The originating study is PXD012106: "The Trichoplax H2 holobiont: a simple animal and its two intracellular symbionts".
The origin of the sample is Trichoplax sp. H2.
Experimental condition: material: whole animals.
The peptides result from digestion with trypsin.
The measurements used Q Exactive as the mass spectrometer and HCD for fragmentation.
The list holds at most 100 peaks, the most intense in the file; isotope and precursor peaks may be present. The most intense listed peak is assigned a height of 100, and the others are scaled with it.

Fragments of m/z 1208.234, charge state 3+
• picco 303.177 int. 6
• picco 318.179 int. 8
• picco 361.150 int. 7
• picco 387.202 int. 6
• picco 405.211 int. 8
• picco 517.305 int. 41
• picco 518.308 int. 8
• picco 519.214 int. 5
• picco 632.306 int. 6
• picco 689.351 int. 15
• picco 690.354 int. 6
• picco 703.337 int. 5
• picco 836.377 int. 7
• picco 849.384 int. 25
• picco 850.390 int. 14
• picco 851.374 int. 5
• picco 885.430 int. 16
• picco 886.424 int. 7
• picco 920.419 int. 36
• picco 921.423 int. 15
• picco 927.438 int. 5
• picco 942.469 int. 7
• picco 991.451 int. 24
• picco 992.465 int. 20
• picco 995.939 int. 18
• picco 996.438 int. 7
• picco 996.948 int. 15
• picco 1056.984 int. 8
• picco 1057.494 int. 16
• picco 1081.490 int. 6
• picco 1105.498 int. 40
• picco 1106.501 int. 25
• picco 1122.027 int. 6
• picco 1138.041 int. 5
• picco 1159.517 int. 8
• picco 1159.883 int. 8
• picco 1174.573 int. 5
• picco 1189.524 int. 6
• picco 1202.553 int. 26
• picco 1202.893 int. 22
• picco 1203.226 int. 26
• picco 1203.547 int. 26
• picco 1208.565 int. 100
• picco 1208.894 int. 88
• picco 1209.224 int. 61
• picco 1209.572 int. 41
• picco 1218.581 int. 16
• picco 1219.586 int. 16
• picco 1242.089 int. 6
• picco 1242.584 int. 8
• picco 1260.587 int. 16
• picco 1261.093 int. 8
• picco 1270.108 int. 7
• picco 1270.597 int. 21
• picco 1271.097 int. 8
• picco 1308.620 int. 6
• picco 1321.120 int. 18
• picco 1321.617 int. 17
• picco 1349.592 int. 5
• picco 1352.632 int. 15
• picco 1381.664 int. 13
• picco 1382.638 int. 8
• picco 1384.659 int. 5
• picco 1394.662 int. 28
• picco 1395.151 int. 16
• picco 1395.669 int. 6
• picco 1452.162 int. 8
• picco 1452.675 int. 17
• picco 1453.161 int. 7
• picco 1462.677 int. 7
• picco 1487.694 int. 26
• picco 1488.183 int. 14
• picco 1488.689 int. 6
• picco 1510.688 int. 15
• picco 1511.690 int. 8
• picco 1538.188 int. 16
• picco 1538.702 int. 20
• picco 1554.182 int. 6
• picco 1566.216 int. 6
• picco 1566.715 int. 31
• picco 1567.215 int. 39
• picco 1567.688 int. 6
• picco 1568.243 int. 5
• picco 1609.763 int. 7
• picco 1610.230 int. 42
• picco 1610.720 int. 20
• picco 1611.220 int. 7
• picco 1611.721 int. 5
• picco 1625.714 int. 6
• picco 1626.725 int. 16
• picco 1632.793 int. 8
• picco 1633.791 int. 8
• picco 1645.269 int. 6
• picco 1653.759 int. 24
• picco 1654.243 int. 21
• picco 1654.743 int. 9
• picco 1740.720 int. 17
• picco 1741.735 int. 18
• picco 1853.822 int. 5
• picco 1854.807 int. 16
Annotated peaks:
  303.177 y2 +QR
  517.305 y4 +TI
  689.351 y6 +GD
  849.384 y7 +C[Carbamidomethyl]
  920.419 y8 +A
  991.451 y9 +A
  1105.498 y10 +N
  1218.581 y11 +L
  1381.664 y12 +Y
  1510.688 y13 +E
  1625.714 y14 +D
  1740.720 y15 +D
  1853.822 y16 +L
  995.939 y17(2+) +H
  1270.108 y23(2+)
  1566.216 y29(2+)
  1609.763 y30(2+) +S
  318.179 b3 +FGL
  405.211 b4 +S
  836.377 b9
  1349.592 b14
  1462.677 b15 +L
  1632.793 b17 +GL
  885.430 b18(2+) +H
  1056.984 b21(2+) +LDD
  387.202 b4-H2O
  632.306 b7-H2O
  703.337 b8-H2O
  1321.617 a14
  1202.553 precursor-NH3(3+)
  518.308 y4+i
  690.354 y6+i
  850.390 y7+i
  921.423 y8+i
  996.438 y17(2+)+i
  996.948 y17(2+)+2i
  1057.494 b21(2+)+i
  1106.501 y10+i
  1202.893 precursor-NH3(3+)+i
  1203.226 precursor-NH3(3+)+2i
  1219.586 y11+i
  1511.690 y13+i
  1633.791 b17+i
  1741.735 y15+i
Proposed sequence: FGLSSGTADFTGHALGLHLDDEYLNAAC[Carbamidomethyl]GDTIQR, 99%
Chemical formula: C156H236N44O54S
Calculated monoisotopic mass: 3621.6794 Da
Share of listed intensity explained: 40%
From protein: Rab GDP dissociation inhibitor (TRIADDRAFT_35792, B3RUT3)
Observed mass: 3621.680 Da